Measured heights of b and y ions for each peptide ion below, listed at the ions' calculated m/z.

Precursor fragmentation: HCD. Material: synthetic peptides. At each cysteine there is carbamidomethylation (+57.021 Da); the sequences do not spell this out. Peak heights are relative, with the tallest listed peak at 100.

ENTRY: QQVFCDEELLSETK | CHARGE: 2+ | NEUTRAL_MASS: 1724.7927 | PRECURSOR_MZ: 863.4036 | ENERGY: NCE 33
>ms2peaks
147.1128; 26% y1 | 248.1605; 49% y2 | 257.1244; 53% b2 | 356.1928; 21% b3 | 377.2031; 18% y3
464.2351; 100% y4 | 503.2613; 9% b4 | 577.3192; 51% y5 | 690.4033; 27% y6 | 819.4458; 14% y7
948.4884; 19% y8 | 1063.5154; 41% y9 | 1223.5460; 55% y10 | 1370.6144; 45% y11 | 1469.6829; 26% y12

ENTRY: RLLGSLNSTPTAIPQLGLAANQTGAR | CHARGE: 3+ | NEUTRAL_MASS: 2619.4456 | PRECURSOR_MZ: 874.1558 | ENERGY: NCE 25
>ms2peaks
303.1775; 3% y3 | 404.2252; 5% y4 | 532.2838; 3% y5 | 570.8222; 4% b11²⁺ | 606.3408; 20% b12²⁺
646.3267; 10% y6 | 648.8546; 100% y13²⁺ | 662.8828; 14% b13²⁺ | 705.3966; 4% y14²⁺ | 717.3638; 18% y7
775.4385; 4% b15²⁺ | 788.4009; 16% y8 | 831.9805; 9% b16²⁺ | 839.9654; 3% y17²⁺ | 841.4890; 1% b8
860.4912; 7% b17²⁺ | 901.4850; 7% y9 | 917.0333; 2% b18²⁺ | 942.5367; 19% b9 | 952.5518; 4% b19²⁺
958.5065; 33% y10 | 988.0704; 1% b20²⁺ | 1071.5906; 11% y11 | 1140.6372; 1% b11 | 1199.6492; 4% y12
1211.6743; 18% b12 | 1296.7019; 77% y13 | 1324.7583; 76% b13 | 1549.8696; 1% b15 | 1678.9235; 1% y17

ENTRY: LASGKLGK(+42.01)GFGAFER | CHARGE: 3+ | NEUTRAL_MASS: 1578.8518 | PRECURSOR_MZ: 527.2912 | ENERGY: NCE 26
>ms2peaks
175.1190; 2% y1 | 185.1284; 12% b2 | 363.6821; 1% y6²⁺ | 451.2299; 3% y3 | 457.2769; 1% b5
522.2671; 3% y4 | 579.2885; 12% y5 | 626.3458; 2% y11²⁺ | 654.8566; 9% y12²⁺ | 698.3726; 100% y13²⁺
703.3774; 1% b14²⁺ | 726.3569; 3% y6 | 733.8912; 48% y14²⁺ | 783.3784; 10% y7 | 854.5094; 1% b9
953.4839; 1% y8 | 1010.5054; 7% y9 | 1123.5895; 4% y10

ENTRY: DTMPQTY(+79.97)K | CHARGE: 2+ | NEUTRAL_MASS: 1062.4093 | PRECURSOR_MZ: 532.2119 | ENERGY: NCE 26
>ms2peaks
147.1128; 1% y1 | 217.0819; 21% b2 | 348.1224; 2% b3 | 358.6544; 31% y5²⁺ | 390.1425; 2% y2
424.1746; 22% y6²⁺ | 491.1902; 6% y3 | 619.2487; 2% y4 | 716.3015; 100% y5 | 847.3420; 14% y6

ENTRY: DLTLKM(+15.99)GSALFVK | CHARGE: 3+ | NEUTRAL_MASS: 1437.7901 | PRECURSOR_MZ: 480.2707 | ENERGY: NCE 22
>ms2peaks
147.1128; 1% y1 | 229.1183; 14% b2 | 330.1660; 3% b3 | 393.2496; 2% y3 | 498.7810; 9% y9²⁺
506.3337; 3% y4 | 555.3230; 15% y10²⁺ | 577.3708; 4% y5 | 605.8469; 100% y11²⁺ | 721.4243; 2% y7
868.4597; 2% y8

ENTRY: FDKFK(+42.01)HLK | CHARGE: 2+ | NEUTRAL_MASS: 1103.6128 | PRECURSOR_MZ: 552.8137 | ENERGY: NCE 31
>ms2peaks
147.1128; 67% y1 | 260.1969; 36% y2 | 263.1026; 14% b2 | 357.7185; 2% y5²⁺ | 391.1976; 6% b3
397.2558; 30% y3 | 421.7660; 100% y6²⁺ | 423.2189; 29% b6²⁺ | 479.2794; 74% y7²⁺ | 479.7609; 19% b7²⁺
538.2660; 12% b4 | 567.3613; 41% y4 | 708.3715; 17% b5 | 714.4297; 92% y5 | 842.5247; 39% y6
845.4304; 42% b6 | 957.5516; 36% y7 | 958.5145; 39% b7

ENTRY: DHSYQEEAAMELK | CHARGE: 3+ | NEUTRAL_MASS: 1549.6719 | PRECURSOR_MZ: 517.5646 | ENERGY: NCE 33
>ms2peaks
127.0502; 2% b2²⁺ | 147.1128; 56% y1 | 253.0931; 62% b2 | 260.1969; 65% y2 | 296.1622; 5% y5²⁺
316.1272; 11% b5²⁺ | 331.6807; 3% y6²⁺ | 340.1252; 43% b3 | 380.6485; 6% b6²⁺ | 389.2395; 30% y3
503.1885; 46% b4 | 520.2800; 59% y4 | 591.3171; 81% y5 | 631.2471; 51% b5 | 662.3542; 100% y6
760.2897; 53% b6 | 791.3968; 40% y7 | 889.3323; 22% b7 | 920.4393; 18% y8 | 960.3694; 7% b8
1031.4065; 3% b9

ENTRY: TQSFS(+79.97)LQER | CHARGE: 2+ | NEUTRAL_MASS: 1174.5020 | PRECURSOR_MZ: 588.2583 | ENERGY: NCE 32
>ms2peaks
175.1190; 28% y1 | 230.1135; 100% b2 | 304.1616; 13% y2 | 317.1456; 14% b3 | 432.2201; 25% y3
545.3042; 26% y4 | 712.3026; 16% y5 | 859.3710; 7% y6 | 946.4030; 48% y7

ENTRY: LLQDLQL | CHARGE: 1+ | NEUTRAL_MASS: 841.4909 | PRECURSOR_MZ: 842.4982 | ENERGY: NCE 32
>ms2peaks
227.1754; 32% b2 | 260.1605; 19% y2 | 355.2340; 29% b3 | 373.2445; 5% y3 | 470.2609; 100% b4
583.3450; 24% b5 | 616.3301; 6% y5 | 711.4036; 10% b6

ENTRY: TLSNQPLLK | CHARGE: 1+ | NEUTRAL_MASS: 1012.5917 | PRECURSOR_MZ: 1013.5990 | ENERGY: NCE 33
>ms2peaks
147.1128; 3% y1 | 215.1390; 6% b2 | 260.1969; 14% y2 | 302.1711; 2% b3 | 373.2809; 5% y3
416.2140; 5% b4 | 470.3337; 100% y4 | 544.2725; 23% b5 | 598.3923; 4% y5 | 641.3253; 4% b6
712.4352; 5% y6 | 754.4094; 7% b7 | 799.4672; 16% y7 | 867.4935; 6% b8

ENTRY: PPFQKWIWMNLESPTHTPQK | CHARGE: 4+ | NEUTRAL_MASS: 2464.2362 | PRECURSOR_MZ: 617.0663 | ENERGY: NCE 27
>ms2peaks
147.1128; 40% y1 | 305.6690; 20% y5²⁺ | 372.2242; 40% y3 | 392.7107; 20% b6²⁺ | 404.7192; 40% y7²⁺
448.2352; 80% y8²⁺ | 449.2527; 40% b7²⁺ | 473.2718; 40% y4 | 542.2924; 20% b8²⁺ | 569.2986; 40% y10²⁺
598.3348; 60% b5 | 607.8126; 60% b9²⁺ | 610.3307; 20% y5 | 626.3200; 80% y11²⁺ | 664.8340; 40% b10²⁺
691.8403; 80% y12²⁺ | 721.3761; 40% b11²⁺ | 773.7175; 40% b19³⁺ | 784.4141; 40% b6 | 784.8799; 100% y13²⁺
785.8974; 80% b12²⁺ | 790.0684; 40% y19³⁺ | 808.4312; 60% y7 | 829.4134; 20% b13²⁺ | 841.4219; 20% y14²⁺
895.4632; 60% y8 | 897.4981; 40% b7